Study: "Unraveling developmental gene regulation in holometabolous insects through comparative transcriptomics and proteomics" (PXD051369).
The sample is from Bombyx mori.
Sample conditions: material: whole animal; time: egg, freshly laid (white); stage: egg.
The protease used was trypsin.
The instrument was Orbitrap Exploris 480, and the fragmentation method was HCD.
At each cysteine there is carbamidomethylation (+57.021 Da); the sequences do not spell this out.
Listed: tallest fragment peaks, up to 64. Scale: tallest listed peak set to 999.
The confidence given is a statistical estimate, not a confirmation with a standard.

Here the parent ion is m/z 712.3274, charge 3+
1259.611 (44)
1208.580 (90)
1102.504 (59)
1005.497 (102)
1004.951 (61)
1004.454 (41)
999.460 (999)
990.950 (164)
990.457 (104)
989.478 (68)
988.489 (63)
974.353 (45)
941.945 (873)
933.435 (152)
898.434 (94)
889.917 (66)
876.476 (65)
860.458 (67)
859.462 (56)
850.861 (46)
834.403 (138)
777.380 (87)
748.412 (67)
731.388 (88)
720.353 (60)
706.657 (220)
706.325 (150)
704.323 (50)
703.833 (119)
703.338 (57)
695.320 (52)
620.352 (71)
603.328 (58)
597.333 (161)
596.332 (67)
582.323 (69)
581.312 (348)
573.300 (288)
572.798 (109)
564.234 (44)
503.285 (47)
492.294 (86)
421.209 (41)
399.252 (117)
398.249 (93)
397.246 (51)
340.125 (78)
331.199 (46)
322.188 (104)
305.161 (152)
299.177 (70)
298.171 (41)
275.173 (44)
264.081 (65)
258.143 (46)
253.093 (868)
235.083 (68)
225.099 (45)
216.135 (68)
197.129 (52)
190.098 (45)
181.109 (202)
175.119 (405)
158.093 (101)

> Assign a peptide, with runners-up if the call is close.
HDSQNNYDREQQQGLFR, very high

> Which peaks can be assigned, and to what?
y1 = 175.119, y2 = 322.188, y4 = 492.294, y5 = 620.352, y6 = 748.412, y7 = 876.476, y9^2 = 581.312, y11^2 = 720.353, y12^2 = 777.380, y13^2 = 834.403, y14^2 = 898.434, y15^2 = 941.945, y16^2 = 999.460, b2 = 253.093, b3 = 340.125, b8 = 974.353, b14^2 = 850.861, y1-NH3 = 158.093, y2-NH3 = 305.161, y5-NH3 = 603.328, y6-NH3 = 731.388, y8-NH3 = 988.489, y9-NH3^2 = 572.798, y10-NH3 = 1259.611, y14-NH3^2 = 889.917, y15-NH3^2 = 933.435, y16-H2O^2 = 990.457, y16-NH3^2 = 990.950, b2-H2O = 235.083, a2 = 225.099, p-H2O^3 = 706.325, p-NH3^3 = 706.657

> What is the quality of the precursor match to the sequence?
Referenced to the computed m/z of 712.3265, the error is +1.3 ppm.